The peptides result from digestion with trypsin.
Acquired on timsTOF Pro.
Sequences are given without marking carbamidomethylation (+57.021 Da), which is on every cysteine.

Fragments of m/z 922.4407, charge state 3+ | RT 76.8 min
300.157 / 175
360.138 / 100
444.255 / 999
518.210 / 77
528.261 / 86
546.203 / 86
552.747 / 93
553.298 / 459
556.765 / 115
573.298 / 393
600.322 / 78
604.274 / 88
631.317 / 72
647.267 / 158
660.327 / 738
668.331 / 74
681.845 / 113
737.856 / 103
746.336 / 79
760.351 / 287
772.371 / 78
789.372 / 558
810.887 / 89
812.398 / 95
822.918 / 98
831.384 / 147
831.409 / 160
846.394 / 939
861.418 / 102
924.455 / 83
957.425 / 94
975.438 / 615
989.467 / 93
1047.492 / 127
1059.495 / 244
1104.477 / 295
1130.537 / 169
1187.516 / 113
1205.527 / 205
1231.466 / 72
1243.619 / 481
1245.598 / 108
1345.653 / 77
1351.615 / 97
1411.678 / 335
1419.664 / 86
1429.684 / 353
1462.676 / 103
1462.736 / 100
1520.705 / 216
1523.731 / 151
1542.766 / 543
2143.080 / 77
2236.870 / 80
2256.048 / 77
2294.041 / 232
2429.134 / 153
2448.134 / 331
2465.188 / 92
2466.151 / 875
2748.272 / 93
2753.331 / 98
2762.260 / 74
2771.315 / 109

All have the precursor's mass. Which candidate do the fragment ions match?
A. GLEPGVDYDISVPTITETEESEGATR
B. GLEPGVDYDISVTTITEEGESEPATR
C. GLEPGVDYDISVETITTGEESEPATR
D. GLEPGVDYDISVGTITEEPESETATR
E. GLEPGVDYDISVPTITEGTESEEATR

B, GLEPGVDYDISVTTITEEGESEPATR.

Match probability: 99%
Assigned peaks:
444.255: y4
846.394: y8
2466.151: y23
660.327: y6
975.438: y9
789.372: y7
1542.766: b15-H2O
553.298: b6
573.298: y5
1429.684: b14-H2O
2448.134: y23-H2O
1104.477: y10
1059.495: b10
1520.705: y14
1205.527: y11
300.157: b3
647.267: int(PGVDYD)
831.384: b8
1187.516: y11-H2O
1245.598: b12
360.138: int(TEE)
957.425: y9-H2O
552.747: y10++
1419.664: y13
668.331: b7